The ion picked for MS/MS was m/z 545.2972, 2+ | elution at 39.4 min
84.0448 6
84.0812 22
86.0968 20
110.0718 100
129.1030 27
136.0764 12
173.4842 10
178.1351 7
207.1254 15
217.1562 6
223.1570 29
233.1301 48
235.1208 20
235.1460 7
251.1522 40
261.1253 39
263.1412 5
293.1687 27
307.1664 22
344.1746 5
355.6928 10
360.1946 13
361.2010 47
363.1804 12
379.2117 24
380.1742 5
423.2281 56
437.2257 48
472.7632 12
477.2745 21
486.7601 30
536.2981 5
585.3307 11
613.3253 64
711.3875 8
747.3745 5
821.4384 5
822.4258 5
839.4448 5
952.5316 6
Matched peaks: y2 +VV (217.1562) | y4 +PY (477.2745) | y6 +PH (711.3875) | y7 +Q (839.4448) | y8 +L (952.5316) | b2 +HL (251.1522) | b3 +Q (379.2117) | b5 +PH (613.3253) | b5^2 (307.1664) | b6^2 +P (355.6928) | b7^2 +Y (437.2257) | b8^2 +V (486.7601) | y7-NH3 (822.4258) | b3-H2O (361.2010) | a2 (223.1570) | a5 (585.3307) | parent-H2O^2 (536.2981) | int. PH-CO (207.1254) | int. PY-CO (233.1301) | int. PH (235.1208) | int. YV-CO (235.1460) | int. PY (261.1253) | int. YV (263.1412) | int. PYV (360.1946) | int. QPH (363.1804) | imm Q-NH3 (84.0448) | imm L/I (86.0968) | imm H (110.0718) | imm Y (136.0764)
Interpretation: HLQPHPYVV
Confidence: firm
Modified residues: none; Molecular formula: C52H76N14O12; Error: +2.9 ppm; Share of listed intensity explained: 79%; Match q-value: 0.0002; Stretches of unproven order: P4-H5

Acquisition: In terms of species, the sample is from Homo sapiens. Conditions of this sample: run type: fraction series; strain: SK-N-MC expressing HLA-A*02:01; material: cells; health: Ewing sarcoma; treatment: interferon gamma; dose: 100 IU/mL; time: 24 h; extract: HLA class I peptides (bb7.2 immunoprecipitation); fraction: 6. Which protease was used? None; the peptides were measured undigested. Instrument: Orbitrap Fusion (fragmentation by HCD).